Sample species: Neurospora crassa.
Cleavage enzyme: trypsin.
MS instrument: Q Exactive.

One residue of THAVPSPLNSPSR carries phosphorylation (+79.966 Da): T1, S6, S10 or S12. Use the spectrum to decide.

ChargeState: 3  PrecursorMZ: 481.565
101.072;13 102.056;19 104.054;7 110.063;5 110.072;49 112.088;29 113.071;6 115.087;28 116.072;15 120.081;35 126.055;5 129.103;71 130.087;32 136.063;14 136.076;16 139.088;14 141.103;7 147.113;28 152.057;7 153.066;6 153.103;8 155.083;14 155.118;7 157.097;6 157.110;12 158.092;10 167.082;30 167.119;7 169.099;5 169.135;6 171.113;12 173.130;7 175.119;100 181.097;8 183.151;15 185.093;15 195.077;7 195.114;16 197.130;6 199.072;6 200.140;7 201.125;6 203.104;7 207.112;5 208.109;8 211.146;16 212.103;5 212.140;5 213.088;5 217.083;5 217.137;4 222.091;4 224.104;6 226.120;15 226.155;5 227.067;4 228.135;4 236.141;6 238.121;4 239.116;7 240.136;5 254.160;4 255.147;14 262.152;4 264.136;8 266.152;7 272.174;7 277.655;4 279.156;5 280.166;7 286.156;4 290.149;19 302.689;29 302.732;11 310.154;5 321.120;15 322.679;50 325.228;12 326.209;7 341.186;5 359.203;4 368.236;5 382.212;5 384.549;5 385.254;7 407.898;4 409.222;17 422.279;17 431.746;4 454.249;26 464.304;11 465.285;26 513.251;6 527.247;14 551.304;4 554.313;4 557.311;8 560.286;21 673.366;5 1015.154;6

The site that agrees with y5 at 560.286 and y6 at 673.366 is S6 and not S10. ion(s): b2 at 239.116, b3 at 310.154 and b4 at 409.222 | fits: S6 | does not fit: T1. Agreement with y3 at 359.203, y5 at 560.286 and y6 at 673.366 is found for S6 but not for S12. The site is S6: THAVPS[+79.9663]PLNSPSR.

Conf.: firm, 99%
Peak annotations:
110.072 → Imm-H
112.088 → Imm-R-NH3
157.110 → y1-H2O
158.092 → y1-NH3
175.119 → y1
239.116 → b2
262.152 → y2
310.154 → b3
359.203 → y3
409.222 → b4
560.286 → y5
673.366 → y6